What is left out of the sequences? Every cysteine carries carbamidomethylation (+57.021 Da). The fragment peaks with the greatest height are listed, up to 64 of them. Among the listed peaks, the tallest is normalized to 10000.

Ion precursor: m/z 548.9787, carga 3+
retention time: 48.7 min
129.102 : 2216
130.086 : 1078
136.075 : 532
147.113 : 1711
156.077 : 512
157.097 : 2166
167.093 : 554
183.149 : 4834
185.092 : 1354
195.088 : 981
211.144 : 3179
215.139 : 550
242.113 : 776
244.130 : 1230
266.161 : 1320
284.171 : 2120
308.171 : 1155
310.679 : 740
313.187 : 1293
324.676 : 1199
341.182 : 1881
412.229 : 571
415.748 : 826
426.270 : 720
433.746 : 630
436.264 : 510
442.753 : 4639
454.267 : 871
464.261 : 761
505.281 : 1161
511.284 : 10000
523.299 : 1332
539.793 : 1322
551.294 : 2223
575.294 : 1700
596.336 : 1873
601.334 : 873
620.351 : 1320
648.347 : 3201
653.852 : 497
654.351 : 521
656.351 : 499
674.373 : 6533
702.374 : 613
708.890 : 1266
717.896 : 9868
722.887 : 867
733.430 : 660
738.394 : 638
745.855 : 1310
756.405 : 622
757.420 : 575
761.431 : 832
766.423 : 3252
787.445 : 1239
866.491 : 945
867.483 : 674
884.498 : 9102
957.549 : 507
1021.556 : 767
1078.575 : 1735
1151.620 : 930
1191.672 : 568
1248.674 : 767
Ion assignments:
* 147.113 = y1 +K
* 284.171 = y2 +H
* 412.229 = y3 +Q
* 575.294 = y4 +Y
* 787.445 = y6 +IV
* 884.498 = y7 +P
* 442.753 = y7++
* 1021.556 = y8 +H
* 511.284 = y8++
* 1078.575 = y9 +G
* 539.793 = y9++
* 1191.672 = y10 +I
* 596.336 = y10++
* 717.896 = y13++ +SGV
* 766.423 = y14++ +P
* 211.144 = b2 +LP
* 454.267 = b5 +SGV
* 761.431 = b8 +IGH
* 129.102 = y1-H2O
* 130.086 = y1-NH3
* 266.161 = y2-H2O
* 708.890 = y13-H2O++
* 757.420 = y14-H2O++
* 183.149 = a2
* 426.270 = a5
* 157.097 = internal GV
* 167.093 = internal GH-CO
* 185.092 = internal PS
* 195.088 = internal GH
* 242.113 = internal PSG
* 244.130 = internal SGV
* 308.171 = internal IGH
* 341.182 = internal PSGV
* 601.334 = internal PIVYQ
* 738.394 = internal PIVYQH
* 136.075 = imm Y
Interpretation: LPSGVIGHPIVYQHK
Match probability: 99%
Other contenders: none close
Chemical formula: C77H121N21O19
Calculated mass: 1643.9148 Da
Precursor error: -0.3 ppm
Intensity explained: 71%
Cleavages seen: 11 of 14
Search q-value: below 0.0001
Precursor neutral mass: 1643.914 Da
Order not shown by the fragments: S3-V5, I10-V11

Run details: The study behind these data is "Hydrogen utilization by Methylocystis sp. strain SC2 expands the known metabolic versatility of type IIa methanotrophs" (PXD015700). Organism of origin: Methylocystis hydrogenophila. Experimental condition: strain: SC2; material: cells. Protein digestion was performed with trypsin. Instrument | Q Exactive.